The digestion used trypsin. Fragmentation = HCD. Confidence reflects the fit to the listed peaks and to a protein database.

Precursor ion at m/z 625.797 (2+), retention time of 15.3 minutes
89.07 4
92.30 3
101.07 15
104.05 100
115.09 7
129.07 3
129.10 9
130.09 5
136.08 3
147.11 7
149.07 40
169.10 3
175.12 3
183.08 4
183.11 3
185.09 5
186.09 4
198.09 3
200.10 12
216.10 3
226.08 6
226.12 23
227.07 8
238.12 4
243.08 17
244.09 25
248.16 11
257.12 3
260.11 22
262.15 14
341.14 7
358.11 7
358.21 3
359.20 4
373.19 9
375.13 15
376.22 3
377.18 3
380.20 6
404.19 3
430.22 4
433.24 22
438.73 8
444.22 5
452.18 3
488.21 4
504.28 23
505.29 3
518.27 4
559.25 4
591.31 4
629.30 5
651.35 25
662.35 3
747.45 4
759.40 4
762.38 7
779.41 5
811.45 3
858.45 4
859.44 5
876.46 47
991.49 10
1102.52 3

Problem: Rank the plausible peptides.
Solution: MQDPQFAGQTK - very strong

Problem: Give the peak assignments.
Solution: {"101.07": "Q immonium", "104.05": "M immonium", "129.07": "internal-AG", "129.10": "y1-18", "130.09": "y1-17", "147.11": "y1", "186.09": "internal-GQ", "216.10": "internal-QD-28", "226.12": "internal-PQ", "243.08": "b2-17", "244.09": "internal-QD", "248.16": "y2", "257.12": "internal-AGQ", "260.11": "b2", "341.14": "internal-QDP", "358.11": "b3-17", "358.21": "y3-18", "359.20": "y3-17", "373.19": "internal-PQF", "375.13": "b3", "404.19": "internal-QFAG", "430.22": "y8-17^2", "433.24": "y4", "438.73": "y8^2", "444.22": "internal-PQFA", "488.21": "internal-DPQF", "504.28": "y5", "629.30": "internal-PQFAGQ", "651.35": "y6", "762.38": "y7-17", "779.41": "y7", "858.45": "y8-18", "859.44": "y8-17", "876.46": "y8", "991.49": "y9", "1102.52": "y10-17"}

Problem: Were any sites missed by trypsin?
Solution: No missed sites.

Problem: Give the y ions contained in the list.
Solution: y1, y2, y4, y5, y6, y7, y8 and y9.

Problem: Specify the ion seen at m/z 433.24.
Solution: m/z 433.24: y4, the last 4 residues (GQTK), charge 1+.

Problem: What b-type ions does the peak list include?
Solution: b2 and b3.